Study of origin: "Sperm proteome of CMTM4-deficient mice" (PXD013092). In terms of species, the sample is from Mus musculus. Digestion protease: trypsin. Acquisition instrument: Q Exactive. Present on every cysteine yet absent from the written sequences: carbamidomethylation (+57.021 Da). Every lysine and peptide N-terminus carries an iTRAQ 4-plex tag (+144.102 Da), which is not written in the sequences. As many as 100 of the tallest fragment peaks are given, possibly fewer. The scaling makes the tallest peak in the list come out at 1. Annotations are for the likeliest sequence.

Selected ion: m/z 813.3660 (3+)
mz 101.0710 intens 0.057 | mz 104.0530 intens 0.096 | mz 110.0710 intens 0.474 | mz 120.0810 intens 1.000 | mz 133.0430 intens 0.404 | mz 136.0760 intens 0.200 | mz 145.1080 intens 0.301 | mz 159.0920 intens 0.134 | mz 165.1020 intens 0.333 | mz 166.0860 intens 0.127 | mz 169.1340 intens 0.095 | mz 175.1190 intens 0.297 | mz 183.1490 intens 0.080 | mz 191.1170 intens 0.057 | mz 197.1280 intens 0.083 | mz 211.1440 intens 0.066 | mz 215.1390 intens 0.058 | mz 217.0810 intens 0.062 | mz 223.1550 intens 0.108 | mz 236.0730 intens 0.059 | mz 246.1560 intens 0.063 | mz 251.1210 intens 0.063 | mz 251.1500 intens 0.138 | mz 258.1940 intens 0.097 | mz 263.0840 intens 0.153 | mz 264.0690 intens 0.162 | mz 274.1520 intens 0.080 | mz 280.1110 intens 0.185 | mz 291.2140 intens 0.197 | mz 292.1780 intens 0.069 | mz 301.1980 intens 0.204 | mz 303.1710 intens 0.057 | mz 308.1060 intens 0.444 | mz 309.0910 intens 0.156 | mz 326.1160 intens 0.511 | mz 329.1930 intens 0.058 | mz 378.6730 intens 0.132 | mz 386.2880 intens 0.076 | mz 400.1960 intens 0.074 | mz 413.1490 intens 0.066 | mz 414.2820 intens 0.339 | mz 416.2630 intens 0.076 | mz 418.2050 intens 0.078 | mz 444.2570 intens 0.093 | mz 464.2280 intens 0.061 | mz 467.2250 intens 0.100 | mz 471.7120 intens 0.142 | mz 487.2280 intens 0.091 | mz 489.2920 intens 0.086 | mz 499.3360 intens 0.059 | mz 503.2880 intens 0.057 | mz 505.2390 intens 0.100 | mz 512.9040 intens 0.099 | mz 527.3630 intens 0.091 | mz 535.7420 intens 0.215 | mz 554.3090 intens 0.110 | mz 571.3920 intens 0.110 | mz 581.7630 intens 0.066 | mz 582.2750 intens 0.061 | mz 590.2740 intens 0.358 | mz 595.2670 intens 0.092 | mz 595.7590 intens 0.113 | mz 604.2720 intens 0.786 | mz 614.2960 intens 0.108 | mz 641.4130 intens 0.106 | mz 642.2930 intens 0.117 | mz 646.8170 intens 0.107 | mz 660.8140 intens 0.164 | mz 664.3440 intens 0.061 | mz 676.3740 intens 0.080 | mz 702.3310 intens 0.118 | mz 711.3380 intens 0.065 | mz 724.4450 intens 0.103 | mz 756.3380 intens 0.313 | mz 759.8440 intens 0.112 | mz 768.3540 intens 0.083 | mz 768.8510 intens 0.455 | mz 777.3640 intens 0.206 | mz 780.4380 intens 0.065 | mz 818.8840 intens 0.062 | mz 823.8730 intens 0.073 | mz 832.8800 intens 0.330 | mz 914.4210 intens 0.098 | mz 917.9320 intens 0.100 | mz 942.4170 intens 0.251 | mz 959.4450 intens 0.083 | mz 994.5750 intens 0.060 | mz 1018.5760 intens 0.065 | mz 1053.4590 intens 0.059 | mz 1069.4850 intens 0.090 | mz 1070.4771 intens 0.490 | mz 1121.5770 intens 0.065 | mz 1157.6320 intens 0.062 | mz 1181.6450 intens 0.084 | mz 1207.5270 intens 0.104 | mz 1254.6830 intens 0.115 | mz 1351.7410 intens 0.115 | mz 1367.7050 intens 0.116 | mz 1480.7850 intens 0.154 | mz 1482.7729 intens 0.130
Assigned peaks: 166.0860 y1 +F, 326.1160 y2 +C, 274.1520 b1 +E, 418.2050 b3 +GS, 505.2390 b4 +S, 642.2930 b5 +H, 756.3380 b6 +N, 378.6730 b6(2+), 942.4170 b7 +W, 471.7120 b7(2+), 1070.4771 b8 +Q, 535.7420 b8(2+), 1207.5270 b9 +H, 604.2720 b9(2+), 660.8140 b10(2+) +I, 711.3380 b11(2+) +T, 768.8510 b12(2+) +D, 832.8800 b13(2+) +Q, 917.9320 b15(2+) +IG, 308.1060 y2-18, 400.1960 b3-18, 487.2280 b4-18, 1053.4590 b8-17, 595.2670 b9-18(2+), 595.7590 b9-17(2+), 702.3310 b11-18(2+), 759.8440 b12-18(2+), 823.8730 b13-18(2+), 246.1560 a1, 914.4210 a7, 197.1280 IT-18 internal, 215.1390 IT internal, 217.0810 TD internal, 223.1550 HI-28 internal, 251.1500 HI internal, 467.2250 HITD internal, 101.0710 imm Q, 104.0530 imm M, 110.0710 imm H, 120.0810 imm F, 133.0430 imm C(cam), 159.0920 imm W, 145.1080 intact tag
First choice: EGSSHNWQHITDQIGMFCF (firm)
PTMs: only the fixed ones
Chemical formula: C104[13C]3H152N29[15N]O32S2
Explained intensity: 58%
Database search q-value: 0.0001
From protein: Aspartate aminotransferase, mitochondrial (Got2, P05202)
Position in protein: 365-383
Organism: Mus musculus
Termini: one end was not made by the enzyme
Residues the ladder does not order: G2-S3, I14-G15, M16-F17